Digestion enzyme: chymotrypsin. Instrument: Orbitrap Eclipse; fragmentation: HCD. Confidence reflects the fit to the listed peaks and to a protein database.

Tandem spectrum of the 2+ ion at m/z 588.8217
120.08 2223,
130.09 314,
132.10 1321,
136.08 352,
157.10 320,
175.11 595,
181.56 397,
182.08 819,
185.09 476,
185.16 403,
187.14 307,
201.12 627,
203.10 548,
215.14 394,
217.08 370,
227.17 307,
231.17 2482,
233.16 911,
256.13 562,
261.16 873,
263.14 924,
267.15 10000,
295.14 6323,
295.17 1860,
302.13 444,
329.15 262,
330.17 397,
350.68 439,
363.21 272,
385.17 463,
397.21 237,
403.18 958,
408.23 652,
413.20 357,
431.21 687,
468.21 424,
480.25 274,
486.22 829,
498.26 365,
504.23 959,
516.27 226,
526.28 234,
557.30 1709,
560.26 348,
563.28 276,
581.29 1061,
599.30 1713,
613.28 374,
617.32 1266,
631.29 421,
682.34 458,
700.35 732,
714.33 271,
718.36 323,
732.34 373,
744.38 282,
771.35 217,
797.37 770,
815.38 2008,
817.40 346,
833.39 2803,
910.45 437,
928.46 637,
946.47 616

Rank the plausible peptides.
TTAETLTDIVL (prob. 0.99)

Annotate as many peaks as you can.
132.10	y1
175.11	a2
185.09	b2-18
203.10	b2
231.17	y2
256.13	b3-18
302.13	internal TAE
330.17	internal LTD
385.17	b4-18
403.18	b4
431.21	internal TLTD
486.22	b5-18
504.23	b5
599.30	b6-18
617.32	b6
700.35	b7-18
718.36	b7
815.38	b8-18
833.39	b8
928.46	b9-18
946.47	b9